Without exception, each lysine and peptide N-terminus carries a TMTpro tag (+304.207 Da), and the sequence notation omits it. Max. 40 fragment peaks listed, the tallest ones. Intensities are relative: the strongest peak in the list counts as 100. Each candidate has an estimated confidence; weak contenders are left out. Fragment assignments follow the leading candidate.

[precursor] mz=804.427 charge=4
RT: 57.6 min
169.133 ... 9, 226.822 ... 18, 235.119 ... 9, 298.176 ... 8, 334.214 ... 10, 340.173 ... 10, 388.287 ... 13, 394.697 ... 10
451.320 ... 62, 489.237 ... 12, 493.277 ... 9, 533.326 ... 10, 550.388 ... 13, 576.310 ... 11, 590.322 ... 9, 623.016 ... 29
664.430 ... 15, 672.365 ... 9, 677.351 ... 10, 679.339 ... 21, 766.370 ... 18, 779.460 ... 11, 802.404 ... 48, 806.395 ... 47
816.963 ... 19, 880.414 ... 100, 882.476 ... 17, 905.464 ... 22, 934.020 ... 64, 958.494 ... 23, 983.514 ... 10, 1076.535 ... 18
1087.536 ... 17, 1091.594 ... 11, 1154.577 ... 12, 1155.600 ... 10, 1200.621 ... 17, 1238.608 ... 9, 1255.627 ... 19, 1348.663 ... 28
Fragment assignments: internal PH (235.119); y5 (576.310); b3 (590.322); y14³⁺ (623.016); b13³⁺ (672.365); b4 (677.351); y7 (802.404); b5 (806.395); y12²⁺ (816.963); b6 (905.464); y14²⁺ (934.020); y9 (958.494); y10 (1087.536); y17²⁺ (1091.594); y11 (1200.621); b10 (1348.663)
Likeliest peptide: NNGSEVQSLDPHKIEGVPESNISR
Match probability: 0.99
Competing matches: nothing close
Molecular formula: C124[13C]14H226N36[15N]4O47; Intensity explained: 46%; Bonds covered: 12 of 23; Residues the ladder does not order: N1-G3, S8-D10, P11-H12, G16-V17, P18-E19, S20-R24

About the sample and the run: Peptides were produced with trypsin as the protease. The experiment used Orbitrap Fusion Lumos as its mass spectrometer.